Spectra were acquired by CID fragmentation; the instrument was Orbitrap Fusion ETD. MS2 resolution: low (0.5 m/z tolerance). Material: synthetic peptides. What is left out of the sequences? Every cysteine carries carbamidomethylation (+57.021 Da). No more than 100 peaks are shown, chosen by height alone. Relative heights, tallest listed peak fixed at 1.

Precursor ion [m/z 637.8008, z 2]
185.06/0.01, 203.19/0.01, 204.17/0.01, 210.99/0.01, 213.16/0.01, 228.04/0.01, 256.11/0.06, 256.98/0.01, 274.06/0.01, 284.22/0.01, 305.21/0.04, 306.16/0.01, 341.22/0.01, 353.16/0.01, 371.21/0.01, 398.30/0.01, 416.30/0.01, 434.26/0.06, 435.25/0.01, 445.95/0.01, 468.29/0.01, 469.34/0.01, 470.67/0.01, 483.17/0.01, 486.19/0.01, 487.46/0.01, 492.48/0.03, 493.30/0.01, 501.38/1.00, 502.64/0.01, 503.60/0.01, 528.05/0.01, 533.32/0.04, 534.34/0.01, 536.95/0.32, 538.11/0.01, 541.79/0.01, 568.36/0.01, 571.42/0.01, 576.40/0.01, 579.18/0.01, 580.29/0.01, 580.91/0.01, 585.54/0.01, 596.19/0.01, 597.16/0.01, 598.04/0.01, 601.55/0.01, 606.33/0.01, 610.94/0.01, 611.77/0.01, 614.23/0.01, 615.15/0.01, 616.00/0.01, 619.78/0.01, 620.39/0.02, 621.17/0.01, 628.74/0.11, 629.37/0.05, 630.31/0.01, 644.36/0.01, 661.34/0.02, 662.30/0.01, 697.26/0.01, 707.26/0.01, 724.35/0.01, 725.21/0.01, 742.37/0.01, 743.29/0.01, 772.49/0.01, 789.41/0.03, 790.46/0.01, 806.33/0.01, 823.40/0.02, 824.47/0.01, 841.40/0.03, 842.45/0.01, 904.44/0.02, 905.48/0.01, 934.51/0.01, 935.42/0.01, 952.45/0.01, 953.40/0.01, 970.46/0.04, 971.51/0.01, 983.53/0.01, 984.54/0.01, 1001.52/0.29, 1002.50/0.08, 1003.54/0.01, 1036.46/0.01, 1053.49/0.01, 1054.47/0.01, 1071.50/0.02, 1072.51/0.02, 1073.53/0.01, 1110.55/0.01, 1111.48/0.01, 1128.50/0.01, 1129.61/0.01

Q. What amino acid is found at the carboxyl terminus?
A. Lysine [K].

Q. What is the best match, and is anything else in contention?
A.
- DSAPDQQVETGK (confidence 99%)

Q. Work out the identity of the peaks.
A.
b3-H2O: 256.11
y3: 305.21
y4: 434.26
y4 M+1: 435.25
y9-H2O++: 492.48
y9++: 501.38
y5: 533.32
y5 M+1: 534.34
y10++: 536.95
parent-H2O++: 628.74
y6: 661.34
y6 M+1: 662.30
y7: 789.41
y7 M+1: 790.46
b8: 841.40
b8 M+1: 842.45
b9: 970.46
b9 M+1: 971.51
y9: 1001.52
y9 M+1: 1002.50